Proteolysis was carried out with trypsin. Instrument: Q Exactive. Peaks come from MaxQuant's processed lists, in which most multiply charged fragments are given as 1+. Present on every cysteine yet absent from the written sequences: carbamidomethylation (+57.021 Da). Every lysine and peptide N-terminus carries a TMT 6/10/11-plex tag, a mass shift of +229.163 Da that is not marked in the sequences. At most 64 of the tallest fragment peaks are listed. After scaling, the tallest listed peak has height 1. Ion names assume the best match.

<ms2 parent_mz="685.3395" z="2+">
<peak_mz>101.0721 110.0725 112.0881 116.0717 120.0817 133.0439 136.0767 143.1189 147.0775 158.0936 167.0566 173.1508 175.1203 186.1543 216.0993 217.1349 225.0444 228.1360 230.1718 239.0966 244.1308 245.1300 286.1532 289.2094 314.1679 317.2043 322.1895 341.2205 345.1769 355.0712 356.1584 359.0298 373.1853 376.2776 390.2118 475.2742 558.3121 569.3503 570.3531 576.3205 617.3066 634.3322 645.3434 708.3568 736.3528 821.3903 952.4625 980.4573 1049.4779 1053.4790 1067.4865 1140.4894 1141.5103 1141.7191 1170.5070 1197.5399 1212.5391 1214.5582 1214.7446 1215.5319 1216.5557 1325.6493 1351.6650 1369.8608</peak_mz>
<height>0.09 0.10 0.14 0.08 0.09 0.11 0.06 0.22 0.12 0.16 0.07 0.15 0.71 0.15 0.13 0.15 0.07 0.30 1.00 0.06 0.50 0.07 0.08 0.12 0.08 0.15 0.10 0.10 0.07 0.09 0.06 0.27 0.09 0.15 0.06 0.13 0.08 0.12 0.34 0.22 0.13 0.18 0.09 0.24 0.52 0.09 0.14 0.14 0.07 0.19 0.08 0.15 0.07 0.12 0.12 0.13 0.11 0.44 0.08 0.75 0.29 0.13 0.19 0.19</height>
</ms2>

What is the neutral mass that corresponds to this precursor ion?
1368.664 Da = 2 × (m/z − 1.00728).

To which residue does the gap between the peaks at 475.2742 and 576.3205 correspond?
Observed difference: 101.0463. Matching residue: threonine (T). Residue mass: 101.0477.

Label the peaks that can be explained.
175.1203: y1
390.2118: y3
634.3322: y5
1053.4790: y9
317.2043: b1
475.2742: b3
576.3205: b4
736.3528: b5
980.4573: b7
158.0936: y1-NH3
286.1532: y2-NH3
373.1853: y3-NH3
617.3066: y5-NH3
558.3121: b4-H2O
1049.4779: b8-H2O
289.2094: a1
708.3568: a5
101.0721: immonium Q
112.0881: immonium R-NH3
120.0817: immonium F
133.0439: immonium C(cam)
230.1718: cleaved tag

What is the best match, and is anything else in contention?
SGTTCPFSQR, probability 99%

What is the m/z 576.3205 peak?
The ion observed at m/z 576.3205 is b4. It represents the first 4 residues (SGTT), charge 1+.